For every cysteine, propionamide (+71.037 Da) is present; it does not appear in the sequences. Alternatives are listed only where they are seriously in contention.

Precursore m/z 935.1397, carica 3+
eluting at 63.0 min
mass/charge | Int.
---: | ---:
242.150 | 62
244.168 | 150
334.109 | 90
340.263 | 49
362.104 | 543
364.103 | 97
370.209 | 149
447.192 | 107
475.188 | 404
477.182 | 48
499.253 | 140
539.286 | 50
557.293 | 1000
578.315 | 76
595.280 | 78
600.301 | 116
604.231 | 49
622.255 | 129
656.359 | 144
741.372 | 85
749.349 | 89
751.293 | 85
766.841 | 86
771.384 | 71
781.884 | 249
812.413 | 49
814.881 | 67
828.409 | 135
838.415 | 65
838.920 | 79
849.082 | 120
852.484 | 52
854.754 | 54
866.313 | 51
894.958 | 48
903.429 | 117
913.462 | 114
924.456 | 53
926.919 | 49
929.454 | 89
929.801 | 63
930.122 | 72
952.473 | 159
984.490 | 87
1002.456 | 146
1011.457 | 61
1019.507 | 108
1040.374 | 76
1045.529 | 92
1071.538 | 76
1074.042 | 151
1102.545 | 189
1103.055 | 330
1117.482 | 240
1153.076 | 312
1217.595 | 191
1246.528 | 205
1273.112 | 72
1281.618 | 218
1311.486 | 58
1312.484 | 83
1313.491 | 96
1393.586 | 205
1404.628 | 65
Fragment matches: b2 at 242.150; b3 at 370.209; b4 at 499.253; y11^2+ at 595.280; b5 at 600.301; y14^2+ at 781.884; y7-17 at 812.413; y15^2+ at 838.415; y15^2+ 13C at 838.920; y24^3+ at 854.754; y16^2+ at 894.958; prec-17^3+ at 929.454; y17^2+ at 952.473; y19^2+ at 1045.529; y20^2+ at 1074.042; y21^2+ at 1102.545; y21^2+ 13C at 1103.055; y22^2+ at 1153.076; y23^2+ at 1217.595; y24-17^2+ at 1273.112; y24^2+ at 1281.618
Matches:
- IQQETGGSVDILPLYGDTSQRPSEGR | fairly confident
Chemical formula: C118H191N35O44
Theoretical neutral mass: 2802.3784 Da
Precursor error: +6.7 ppm
Explained intensity: 33%
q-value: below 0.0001
Protein: Isoform 2 of Rho guanine nucleotide exchange factor 11 (ARHGEF11, O15085-2)
Position in protein: 226-251
Organism: Homo sapiens
Neutral mass: 2802.397 Da
Probably co-isolated: DDMIFEDCGDVPSEPK [z=2] - b3 at 362.104; b4 at 475.188; y5 at 557.293; b5 at 622.255; y6 at 656.359; b6 at 751.293; y7 at 771.384; y8 at 828.409; y9 at 1002.456; b8 at 1040.374; y10 at 1117.482; y11 at 1246.528; b11 at 1311.486; y12 at 1393.586

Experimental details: organism=Homo sapiens. The protein sample was treated with trypsin for digestion. Analysis was carried out on timsTOF Pro.